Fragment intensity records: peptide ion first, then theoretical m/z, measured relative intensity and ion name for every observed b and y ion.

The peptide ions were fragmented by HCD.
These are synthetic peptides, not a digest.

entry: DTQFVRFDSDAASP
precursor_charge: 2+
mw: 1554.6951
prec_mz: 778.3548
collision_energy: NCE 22
masses: [116.071, 203.103, 217.082, 274.140, 345.140, 345.177, 492.209, 505.241, 548.757, 591.277, 606.270, 641.789, 670.318, 677.307, 720.823, 747.378, 809.331, 894.447, 965.432, 1009.474, 1064.501, 1096.506, 1211.533, 1282.570, 1353.607, 1440.639]
heights: [939, 999, 19, 48, 78, 9, 62, 7, 7, 59, 213, 653, 8, 699, 795, 55, 6, 29, 38, 65, 19, 52, 90, 114, 476, 482]
assignment: ["y1", "y2", "b2", "y3", "b3", "y4", "b4", "b8^2", "b9^2", "b5", "b10^2", "b11^2", "y12^2", "b12^2", "b13^2", "b6", "y8", "b7", "y9", "b8", "y10", "b9", "b10", "b11", "b12", "b13"]

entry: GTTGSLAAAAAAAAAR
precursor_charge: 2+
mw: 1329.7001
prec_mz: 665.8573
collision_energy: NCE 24
masses: [159.076, 175.119, 246.156, 260.124, 317.146, 317.193, 388.230, 404.178, 459.267, 517.262, 530.305, 586.823, 601.342, 659.336, 672.379, 730.373, 743.416, 801.410, 814.453, 872.447, 927.537, 943.484, 1014.569, 1071.591, 1172.638]
heights: [33, 66, 55, 19, 37, 104, 264, 84, 202, 165, 374, 62, 537, 221, 741, 133, 998, 98, 999, 50, 260, 47, 145, 85, 28]
assignment: ["b2", "y1", "y2", "b3", "b4", "y3", "y4", "b5", "y5", "b6", "y6", "y14^2", "y7", "b8", "y8", "b9", "y9", "b10", "y10", "b11", "y11", "b12", "y12", "y13", "y14"]

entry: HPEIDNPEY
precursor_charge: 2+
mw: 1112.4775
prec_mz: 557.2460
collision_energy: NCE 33
masses: [182.081, 235.119, 296.640, 311.124, 353.661, 364.162, 402.188, 408.177, 477.246, 592.273, 706.315, 803.368, 932.411]
heights: [189, 166, 9, 7, 18, 35, 11, 65, 55, 139, 999, 8, 64]
assignment: ["y1", "b2", "b5^2", "y2", "b6^2", "b3", "b7^2", "y3", "b4", "b5", "b6", "b7", "b8"]

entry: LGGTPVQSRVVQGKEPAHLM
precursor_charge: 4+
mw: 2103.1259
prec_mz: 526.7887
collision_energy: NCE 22
masses: [150.058, 171.113, 228.134, 263.142, 284.649, 329.182, 370.531, 400.201, 413.218, 426.235, 441.729, 448.751, 469.940, 484.598, 498.285, 505.758, 512.955, 527.284, 547.819, 560.307, 568.291, 592.658, 614.671, 626.340, 640.359, 645.347, 652.366, 664.355, 697.334, 726.393, 790.422, 839.956, 882.450, 888.483, 1010.509]
heights: [36, 132, 28, 21, 2, 72, 2, 3, 2, 2, 6, 3, 2, 2, 6, 3, 5, 999, 6, 5, 12, 431, 40, 35, 5, 266, 3, 521, 4, 4, 8, 3, 4, 13, 2]
assignment: ["y1", "b2", "b3", "y2", "y5^2", "b4", "y10^3", "y3", "y7^2", "b5", "y8^2", "b9^2", "b14^3", "y13^3", "b10^2", "y9^2", "b15^3", "y14^3", "b11^2", "y15^3", "y5", "y16^3", "b18^3", "y17^3", "b13^2", "y18^3", "b19^3", "y19^3", "y6", "y13^2", "y14^2", "y15^2", "y8", "y16^2", "y9"]

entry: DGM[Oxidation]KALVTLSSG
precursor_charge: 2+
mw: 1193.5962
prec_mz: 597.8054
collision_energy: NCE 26
masses: [163.071, 250.103, 320.091, 363.187, 366.191, 416.715, 448.186, 473.257, 516.773, 519.223, 560.289, 563.304, 632.307, 731.376, 747.425, 832.423, 945.507, 1032.539]
heights: [999, 959, 105, 149, 53, 334, 43, 176, 275, 146, 103, 179, 329, 859, 59, 740, 451, 219]
assignment: ["y2", "y3", "b3", "y4", "b7^2", "b8^2", "b4", "b9^2", "b10^2", "b5", "b11^2", "y6", "b6", "b7", "y8", "b8", "b9", "b10"]

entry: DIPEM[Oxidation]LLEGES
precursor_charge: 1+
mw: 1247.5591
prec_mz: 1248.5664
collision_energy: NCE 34
masses: [229.118, 326.171, 421.157, 455.214, 534.241, 602.249, 647.325, 715.333, 794.360, 828.417, 957.460, 1014.481, 1020.455, 1143.524]
heights: [100, 72, 89, 151, 120, 691, 129, 999, 52, 135, 59, 27, 302, 24]
assignment: ["b2", "b3", "y4", "b4", "y5", "b5", "y6", "b6", "y7", "b7", "b8", "b9", "y9", "b10"]

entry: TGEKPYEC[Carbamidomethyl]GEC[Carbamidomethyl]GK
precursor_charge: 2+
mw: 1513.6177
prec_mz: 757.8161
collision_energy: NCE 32
masses: [147.113, 159.076, 204.134, 288.119, 364.165, 416.214, 493.208, 513.267, 550.213, 550.229, 614.260, 676.330, 678.782, 707.292, 710.260, 805.373, 839.302, 965.403, 1002.366, 1099.418, 1151.467, 1227.513, 1311.498, 1368.520]
heights: [29, 82, 69, 158, 167, 67, 26, 29, 107, 107, 205, 32, 26, 49, 128, 42, 85, 24, 54, 999, 62, 44, 29, 19]
assignment: ["y1", "b2", "y2", "b3", "y3", "b4", "y4", "b5", "y9^2", "y5", "y10^2", "b6", "y11^2", "y12^2", "y6", "b7", "y7", "b8", "y8", "y9", "b10", "y10", "b11", "b12"]